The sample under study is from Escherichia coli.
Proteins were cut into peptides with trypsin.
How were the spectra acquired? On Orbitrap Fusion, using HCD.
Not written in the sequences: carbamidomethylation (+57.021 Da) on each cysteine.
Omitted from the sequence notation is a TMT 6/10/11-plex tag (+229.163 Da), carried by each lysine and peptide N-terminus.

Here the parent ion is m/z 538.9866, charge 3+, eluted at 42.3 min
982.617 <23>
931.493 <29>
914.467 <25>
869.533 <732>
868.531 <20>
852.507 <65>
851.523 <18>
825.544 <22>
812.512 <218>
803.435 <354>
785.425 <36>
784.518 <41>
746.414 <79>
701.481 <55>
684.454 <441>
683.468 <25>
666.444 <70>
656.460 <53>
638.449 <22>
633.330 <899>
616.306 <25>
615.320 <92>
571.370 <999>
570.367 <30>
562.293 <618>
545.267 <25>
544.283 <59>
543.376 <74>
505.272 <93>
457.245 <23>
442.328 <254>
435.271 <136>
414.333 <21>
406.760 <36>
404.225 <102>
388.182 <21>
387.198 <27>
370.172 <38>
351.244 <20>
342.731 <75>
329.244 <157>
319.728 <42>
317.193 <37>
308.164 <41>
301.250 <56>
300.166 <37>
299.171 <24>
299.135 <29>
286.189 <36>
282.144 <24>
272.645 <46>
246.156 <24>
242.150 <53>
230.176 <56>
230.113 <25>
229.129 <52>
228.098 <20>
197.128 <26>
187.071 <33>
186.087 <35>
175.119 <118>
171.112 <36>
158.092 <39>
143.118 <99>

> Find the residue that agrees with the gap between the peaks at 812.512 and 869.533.
The separation is 57.021, consistent with glycine (G) at residue mass 57.021.

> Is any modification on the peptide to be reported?
Nope.

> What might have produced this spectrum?
VIELQGIAGTSAAR - 0.99

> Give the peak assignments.
143.118 (int(GI-CO)), 158.092 (y1-NH3), 171.112 (int(GI)), 175.119 (y1), 186.087 (int(QG)), 229.129 (y2-NH3), 230.113 (int(AGT)), 242.150 (int(LQ)), 246.156 (y2), 272.645 (y6-H2O 2+), 299.171 (int(LQG)), 300.166 (y3-NH3), 308.164 (y7-H2O 2+), 317.193 (y3), 387.198 (y4-NH3), 404.225 (y4), 457.245 (y10-H2O 2+), 505.272 (y5), 544.283 (y6-H2O), 545.267 (y6-NH3), 562.293 (y6), 571.370 (b3), 615.320 (y7-H2O), 616.306 (y7-NH3), 633.330 (y7), 666.444 (b4-H2O), 684.454 (b4), 746.414 (y8), 784.518 (a5), 785.425 (y9-H2O), 803.435 (y9), 812.512 (b5), 851.523 (b6-H2O), 852.507 (b6-NH3), 869.533 (b6), 914.467 (y10-NH3), 931.493 (y10), 982.617 (b7)

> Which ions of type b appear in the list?
b3, b4, b5, b6 and b7.